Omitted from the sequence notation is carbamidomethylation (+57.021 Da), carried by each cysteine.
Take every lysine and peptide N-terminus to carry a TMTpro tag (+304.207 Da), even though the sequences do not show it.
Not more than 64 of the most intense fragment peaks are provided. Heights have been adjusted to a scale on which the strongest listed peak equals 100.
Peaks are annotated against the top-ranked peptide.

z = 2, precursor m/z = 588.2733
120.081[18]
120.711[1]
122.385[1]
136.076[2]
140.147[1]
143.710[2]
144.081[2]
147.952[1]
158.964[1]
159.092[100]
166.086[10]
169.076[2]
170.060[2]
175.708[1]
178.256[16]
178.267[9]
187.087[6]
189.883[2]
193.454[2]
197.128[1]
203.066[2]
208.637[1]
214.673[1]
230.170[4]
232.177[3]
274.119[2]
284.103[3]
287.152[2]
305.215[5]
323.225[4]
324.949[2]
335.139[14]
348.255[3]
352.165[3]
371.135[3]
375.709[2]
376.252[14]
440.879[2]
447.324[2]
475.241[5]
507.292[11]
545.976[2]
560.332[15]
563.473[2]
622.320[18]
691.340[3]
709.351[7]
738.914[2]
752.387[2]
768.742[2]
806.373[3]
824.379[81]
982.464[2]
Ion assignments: 166.086 is y1 +F, 352.165 is y2 +W, 376.252 is b1 +A, 507.292 is b2 +M, 622.320 is b3 +D, 709.351 is b4 +S, 824.379 is b5 +D, 691.340 is b4-H2O, 806.373 is b5-H2O, 348.255 is a1, 203.066 is int(DS), 120.081 is imm(F), 159.092 is imm(W), 305.215 is tag ion
Candidates: {"AMDSDWF": "very high, 99%"}
Mods: only the fixed ones | Calculated mass: 1174.5290 Da | Precursor error: +2.6 ppm | Backbone bonds with an ion: 6 of 6 | From protein: Trifunctional enzyme subunit beta, mitochondrial (Hadhb, Q99JY0) | Protein positions: 393-399 | Neutral mass: 1174.532 Da | Residues whose order the peaks leave open: none

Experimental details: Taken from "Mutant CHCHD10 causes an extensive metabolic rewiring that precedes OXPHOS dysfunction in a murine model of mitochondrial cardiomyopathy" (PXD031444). This one is from Mus musculus. Recorded for this sample: material: heart. The sample was digested using trypsin. Tandem mass spectra were obtained on Orbitrap Fusion Lumos by means of HCD fragmentation.